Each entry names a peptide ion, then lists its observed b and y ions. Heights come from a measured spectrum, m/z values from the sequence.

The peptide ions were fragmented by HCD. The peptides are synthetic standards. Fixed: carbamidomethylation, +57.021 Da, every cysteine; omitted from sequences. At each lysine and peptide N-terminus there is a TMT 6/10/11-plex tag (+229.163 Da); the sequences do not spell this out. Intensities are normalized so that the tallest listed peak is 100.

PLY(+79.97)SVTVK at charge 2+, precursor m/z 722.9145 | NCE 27
[376.276:100] (y(1))
[440.307:16] (b(2))
[475.344:27] (y(2))
[576.392:26] (y(3))
[675.460:8] (y(4))
[762.492:16] (y(5))
[770.369:8] (b(4))
[869.437:13] (b(5))
[970.485:11] (b(6))
[1005.522:12] (y(6))
[1069.553:24] (b(7))

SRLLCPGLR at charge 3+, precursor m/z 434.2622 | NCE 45
[175.119:100] (y(1))
[221.642:3] (y(4)++)
[237.155:25] (b(2)++)
[288.203:8] (y(2))
[293.697:5] (b(3)++)
[317.202:12] (b(1))
[345.224:16] (y(3))
[350.239:12] (b(4)++)
[430.255:17] (b(5)++)
[442.277:55] (y(4))
[473.303:8] (b(2))
[478.781:4] (b(6)++)
[507.292:6] (b(7)++)
[586.387:2] (b(3))
[602.308:19] (y(5))
[699.471:3] (b(4))
[715.392:14] (y(6))
[828.476:12] (y(7))

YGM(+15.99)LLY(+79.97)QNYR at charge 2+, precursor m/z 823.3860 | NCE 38
[175.119:100] (y(1))
[338.182:51] (y(2))
[393.234:79] (b(1))
[450.255:52] (b(2))
[452.225:22] (y(3))
[580.284:19] (y(4))
[597.290:22] (b(3))
[710.374:26] (b(4))
[936.398:21] (y(6))
[1049.482:27] (y(7))
[1066.488:7] (b(6))
[1253.538:5] (y(9))

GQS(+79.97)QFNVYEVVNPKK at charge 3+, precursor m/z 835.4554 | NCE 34
[287.192:11] (b(1))
[376.276:100] (y(1))
[415.250:15] (b(2))
[415.797:55] (y(3)++)
[472.818:44] (y(4)++)
[522.352:21] (y(5)++)
[571.887:20] (y(6)++)
[636.408:8] (y(7)++)
[710.307:3] (b(4))
[717.940:15] (y(8)++)
[733.534:6] (y(2))
[767.474:7] (y(9)++)
[824.495:8] (y(10)++)
[830.586:58] (y(3))
[857.376:6] (b(5))
[898.030:4] (y(11)++)
[944.629:40] (y(4))
[962.059:6] (y(12)++)
[971.419:11] (b(6))
[1043.698:18] (y(5))
[1070.487:7] (b(7))
[1142.766:6] (y(6))
[1271.809:6] (y(7))
[1362.593:5] (b(9))
[1434.872:6] (y(8))

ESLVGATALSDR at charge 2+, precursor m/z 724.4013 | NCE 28
[175.119:100] (y(1))
[290.146:5] (y(2))
[359.213:42] (b(1))
[377.178:6] (y(3))
[446.245:19] (b(2))
[559.329:34] (b(3))
[561.299:7] (y(5))
[658.397:55] (b(4))
[662.347:8] (y(6))
[733.384:9] (y(7))
[786.456:17] (b(6))
[790.405:50] (y(8))
[887.504:12] (b(7))
[889.474:27] (y(9))
[958.541:17] (b(8))
[1002.558:8] (y(10))
[1071.625:19] (b(9))
[1089.590:37] (y(11))
[1273.684:61] (b(11))

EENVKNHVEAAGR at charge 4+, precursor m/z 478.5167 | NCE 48
[175.119:97] (y(1))
[232.140:18] (y(2))
[303.178:22] (y(3))
[359.213:50] (b(1))
[370.196:2] (y(7)++)
[374.215:88] (y(4))
[488.255:64] (b(2))
[503.257:91] (y(5))
[529.816:65] (b(5)++)
[586.837:48] (b(6)++)
[602.298:100] (b(3))
[655.367:3] (b(7)++)
[701.367:19] (b(4))
[739.385:4] (y(7))
[853.427:2] (y(8))

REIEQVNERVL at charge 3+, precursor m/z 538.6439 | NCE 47
[132.102:14] (y(1))
[193.639:40] (b(1)++)
[231.170:10] (y(2))
[258.161:49] (b(2)++)
[258.661:11] (y(4)++)
[314.703:10] (b(3)++)
[379.224:74] (b(4)++)
[386.271:11] (b(1))
[387.271:36] (y(3))
[443.253:100] (b(5)++)
[492.787:26] (b(6)++)
[515.314:15] (b(2))
[516.314:19] (y(4))
[549.809:43] (b(7)++)
[550.309:30] (y(9)++)
[614.330:23] (b(8)++)
[614.830:14] (y(10)++)
[630.357:43] (y(5))
[729.425:31] (y(6))
[757.441:21] (b(4))
[857.484:14] (y(7))
[885.499:12] (b(5))
[984.568:4] (b(6))
[986.527:9] (y(8))
[1098.610:2] (b(7))
[1099.611:5] (y(9))
[1227.653:2] (b(8))
[1228.653:2] (y(10))

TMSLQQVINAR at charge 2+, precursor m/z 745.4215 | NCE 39
[175.119:100] (y(1))
[246.156:13] (y(2))
[331.218:49] (b(1))
[360.199:13] (y(3))
[462.258:24] (b(2))
[473.283:10] (y(4))
[549.290:42] (b(3))
[572.352:29] (y(5))
[662.374:47] (b(4))
[700.410:9] (y(6))
[790.433:45] (b(5))
[828.469:12] (y(7))
[918.492:39] (b(6))
[941.553:16] (y(8))
[1017.560:19] (b(7))
[1028.585:19] (y(9))
[1130.644:8] (b(8))
[1159.625:21] (y(10))

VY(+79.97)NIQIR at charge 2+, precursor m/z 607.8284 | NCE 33
[175.119:100] (y(1))
[288.203:38] (y(2))
[329.239:24] (b(1))
[416.262:17] (y(3))
[529.346:8] (y(4))
[572.268:8] (b(2))
[643.389:5] (y(5))
[686.311:44] (b(3))
[799.395:43] (b(4))
[886.418:20] (y(6))
[927.454:65] (b(5))
[1040.538:34] (b(6))

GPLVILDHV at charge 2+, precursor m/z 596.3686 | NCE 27
[255.145:46] (y(2))
[287.192:3] (b(1))
[370.172:21] (y(3))
[483.256:12] (y(4))
[497.328:7] (b(3))
[537.829:100] (b(8)++)
[695.409:1] (y(6))
[709.481:21] (b(5))
[822.565:21] (b(6))
[937.592:70] (b(7))